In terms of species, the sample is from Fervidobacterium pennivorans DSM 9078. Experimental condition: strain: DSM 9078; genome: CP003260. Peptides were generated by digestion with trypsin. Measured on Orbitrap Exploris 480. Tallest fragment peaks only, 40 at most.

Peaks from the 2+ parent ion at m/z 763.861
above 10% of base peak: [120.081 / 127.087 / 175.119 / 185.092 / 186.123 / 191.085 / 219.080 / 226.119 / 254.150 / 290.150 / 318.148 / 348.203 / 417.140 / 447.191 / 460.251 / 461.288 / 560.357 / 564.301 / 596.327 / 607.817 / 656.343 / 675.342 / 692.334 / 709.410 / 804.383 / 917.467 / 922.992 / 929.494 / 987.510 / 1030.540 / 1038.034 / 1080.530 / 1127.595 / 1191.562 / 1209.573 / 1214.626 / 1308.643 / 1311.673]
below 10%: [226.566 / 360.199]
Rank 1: M[Oxidation]AVEYLESQGIDR [high]
Calculated monoisotopic mass: 1525.7083 Da
Matched intensity: 58%
Cleavages seen: 8 of 12
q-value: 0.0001
Protein's organism: Fervidobacterium pennivorans
Order not shown by the fragments: M1-A2, S8-Q9, G10-D12
Fragment annotation: y1 at 175.119 | y4 at 460.251 | y6 at 675.342 | y7 at 804.383 | y8 at 917.467 | y9 at 1080.530 | y10 at 1209.573 | y11 at 1308.643 | b2 at 219.080 | b3 at 318.148 | b4 at 447.191 | y10-18 at 1191.562 | b3-64 at 254.150 | a2 at 191.085